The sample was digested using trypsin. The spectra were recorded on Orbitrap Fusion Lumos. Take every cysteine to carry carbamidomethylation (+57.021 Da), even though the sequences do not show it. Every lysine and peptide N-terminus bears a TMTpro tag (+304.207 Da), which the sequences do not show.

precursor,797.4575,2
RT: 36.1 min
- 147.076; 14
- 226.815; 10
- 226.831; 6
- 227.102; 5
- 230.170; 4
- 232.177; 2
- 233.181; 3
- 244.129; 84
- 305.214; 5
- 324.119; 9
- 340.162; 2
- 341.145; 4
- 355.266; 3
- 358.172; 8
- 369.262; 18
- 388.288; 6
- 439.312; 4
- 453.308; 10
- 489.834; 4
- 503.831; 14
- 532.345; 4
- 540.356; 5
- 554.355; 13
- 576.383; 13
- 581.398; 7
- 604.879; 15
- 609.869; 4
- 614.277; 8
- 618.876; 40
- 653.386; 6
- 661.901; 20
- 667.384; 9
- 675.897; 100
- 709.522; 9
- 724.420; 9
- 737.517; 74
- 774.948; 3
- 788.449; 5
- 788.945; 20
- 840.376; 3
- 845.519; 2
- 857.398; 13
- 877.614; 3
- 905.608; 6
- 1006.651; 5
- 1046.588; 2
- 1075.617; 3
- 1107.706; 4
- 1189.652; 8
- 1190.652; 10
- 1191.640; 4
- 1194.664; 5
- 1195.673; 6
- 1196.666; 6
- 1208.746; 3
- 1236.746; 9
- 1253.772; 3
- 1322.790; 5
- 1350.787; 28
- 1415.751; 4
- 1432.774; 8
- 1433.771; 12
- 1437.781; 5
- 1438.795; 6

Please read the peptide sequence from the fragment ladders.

The 2+ precursor at m/z 797.4575 corresponds to a neutral mass of 1592.900 Da.

y ladder (C-terminus first), start = water + proton (19.018):
y1 147.076: +128.058 = Q
y2 244.129: +97.053 = P
y3 358.172: +114.043 = N
y(n) 857.398: +499.226 = an unassigned stretch
Step from the last y ion to MH+: 736.51 = K(+304.21) with the terminal +304.21

b-ion series, N-terminus onward, starting at 1.007 (a proton):
b1 737.517: +736.510 = K(+304.21) with the terminal +304.21
b3 905.608: +168.091 = a mass that would fit A + P
b4 1006.651: +101.043 = T
b5 1107.706: +101.055 = T
b6 1236.746: +129.040 = E
b7 1350.787: +114.041 = N
(MH+ - H2O) less the final b ion: 225.11 = a mass that would fit P + Q

Sequence with mass gaps: K(168.091 Da)TTENPQ.

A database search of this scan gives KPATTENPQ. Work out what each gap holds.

PA accounts for the 168.091 gap (calc. 168.090).
Peptide mass: 1592.902 Da (calculated).

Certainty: secure
Fragment assignments:
* 147.076 = y1
* 244.129 = y2
* 358.172 = y3
* 857.398 = y8
* 737.517 = b1
* 905.608 = b3
* 1006.651 = b4
* 503.831 = b4++
* 1107.706 = b5
* 554.355 = b5++
* 1236.746 = b6
* 618.876 = b6++
* 1350.787 = b7
* 675.897 = b7++
* 724.420 = b8++
* 227.102 = y2-NH3
* 340.162 = y3-H2O
* 341.145 = y3-NH3
* 840.376 = y8-NH3
* 609.869 = b6-H2O++
* 667.384 = b7-NH3++
* 709.522 = a1
* 877.614 = a3
* 1208.746 = a6
* 1322.790 = a7
* 788.449 = precursor-H2O++
* 788.945 = precursor-NH3++
* 614.277 = internal PATTEN
* 305.214 = whole tag